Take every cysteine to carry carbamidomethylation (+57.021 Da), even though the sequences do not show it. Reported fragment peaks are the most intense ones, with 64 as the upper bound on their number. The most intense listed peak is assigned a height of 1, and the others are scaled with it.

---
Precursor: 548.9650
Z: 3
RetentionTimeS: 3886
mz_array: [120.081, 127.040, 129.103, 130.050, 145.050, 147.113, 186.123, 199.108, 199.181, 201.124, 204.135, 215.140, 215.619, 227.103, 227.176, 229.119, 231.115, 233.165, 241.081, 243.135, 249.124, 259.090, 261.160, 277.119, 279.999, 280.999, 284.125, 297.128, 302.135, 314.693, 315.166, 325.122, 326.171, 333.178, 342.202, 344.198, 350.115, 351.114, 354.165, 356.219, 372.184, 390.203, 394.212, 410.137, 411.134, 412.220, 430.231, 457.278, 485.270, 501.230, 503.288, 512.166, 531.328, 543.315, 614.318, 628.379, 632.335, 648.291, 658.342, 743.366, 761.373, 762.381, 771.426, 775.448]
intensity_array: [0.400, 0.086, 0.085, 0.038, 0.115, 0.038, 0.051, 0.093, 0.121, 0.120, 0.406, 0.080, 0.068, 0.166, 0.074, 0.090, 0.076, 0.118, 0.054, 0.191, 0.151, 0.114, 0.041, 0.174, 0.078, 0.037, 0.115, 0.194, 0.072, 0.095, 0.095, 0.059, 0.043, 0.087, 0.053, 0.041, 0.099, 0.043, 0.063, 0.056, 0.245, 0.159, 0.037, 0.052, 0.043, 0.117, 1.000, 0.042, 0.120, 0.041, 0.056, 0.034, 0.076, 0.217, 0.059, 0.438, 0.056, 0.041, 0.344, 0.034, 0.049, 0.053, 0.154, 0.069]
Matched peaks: imm(F) = 120.081, y1-H2O+ = 129.103, y1+ = 147.113, y2-H2O+ = 186.123, internal PE-CO = 199.108, internal LL-CO = 199.181, internal LD-CO = 201.124, y2+ = 204.135, internal LE-CO = 215.140, y4++ = 215.619, internal PE = 227.103, internal LL = 227.176, internal LD = 229.119, internal FL-CO = 233.165, internal LE = 243.135, a2+ = 249.124, internal FL = 261.160, b2+ = 277.119, internal PEG = 284.125, y3-H2O+ = 315.166, internal DLP = 326.171, y3+ = 333.178, internal LLD = 342.202, internal LLE = 356.219, b3+ = 390.203, y4-H2O+ = 412.220, y4+ = 430.231, b4+ = 503.288, y5+ = 543.315, b5-H2O+ = 614.318, b5+ = 632.335, y6+ = 658.342, b6-H2O+ = 743.366, b6+ = 761.373, y7+ = 771.426
First choice: EFLLEELLDLPEGK [almost certain, 99%]
Elemental formula: C76H121N15O25; Share of listed intensity explained: 67%; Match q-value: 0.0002; Protein match: Vitellogenin A (VgA, A0A1L5LBJ0); Residues whose order the peaks leave open: E1-F2

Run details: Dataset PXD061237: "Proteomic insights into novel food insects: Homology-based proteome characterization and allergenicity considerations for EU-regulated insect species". The sample: material: dried whole insect powder. Protein cleavage by trypsin. Data acquired on Q Exactive HF.